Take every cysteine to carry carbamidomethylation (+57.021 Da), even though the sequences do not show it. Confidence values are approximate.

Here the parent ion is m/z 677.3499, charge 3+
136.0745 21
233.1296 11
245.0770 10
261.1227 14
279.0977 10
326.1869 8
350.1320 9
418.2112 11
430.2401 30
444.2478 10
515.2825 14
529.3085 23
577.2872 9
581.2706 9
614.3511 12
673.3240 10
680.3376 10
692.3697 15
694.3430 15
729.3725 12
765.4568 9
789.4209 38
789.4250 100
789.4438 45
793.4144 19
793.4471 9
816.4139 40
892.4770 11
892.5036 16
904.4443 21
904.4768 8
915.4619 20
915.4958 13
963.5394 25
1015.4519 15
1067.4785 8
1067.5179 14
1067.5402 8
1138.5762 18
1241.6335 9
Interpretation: IAAFGAYVVAYDPYVSPAR
Estimated probability: 0.99
Next best: n/a
Mods: none | Chemical formula: C97H140N22O26 | Mass error: -1.5 ppm | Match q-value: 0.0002 | Neutral mass: 2029.028 Da
Matched peaks:
136.0745 21 imm(Y)
233.1296 11 internal PY-CO
245.0770 10 n/a
261.1227 14 internal PY
279.0977 10 internal YD
326.1869 8 y3-NH3
350.1320 9 internal AYD
418.2112 11 n/a
430.2401 30 y4
444.2478 10 n/a
515.2825 14 n/a
529.3085 23 y5
577.2872 9 n/a
581.2706 9 n/a
614.3511 12 n/a
673.3240 10 n/a
680.3376 10 n/a
692.3697 15 y6
694.3430 15 b7
729.3725 12 n/a
765.4568 9 n/a
789.4209 38 n/a
789.4250 100 y7
789.4438 45 n/a
793.4144 19 b8
793.4471 9 n/a
816.4139 40 n/a
892.4770 11 n/a
892.5036 16 b9
904.4443 21 y8
904.4768 8 n/a
915.4619 20 n/a
915.4958 13 n/a
963.5394 25 b10
1015.4519 15 n/a
1067.4785 8 n/a
1067.5179 14 y9
1067.5402 8 n/a
1138.5762 18 n/a
1241.6335 9 b12

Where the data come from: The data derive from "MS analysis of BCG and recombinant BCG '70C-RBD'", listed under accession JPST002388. Experimental condition: organism: Mycobacterium bovis BCG; medium: Sauton medium; extract: SDS-PAGE gel band, in-gel trypsin digest. Proteins were proteolysed with trypsin. The data come from TripleTOF 5600.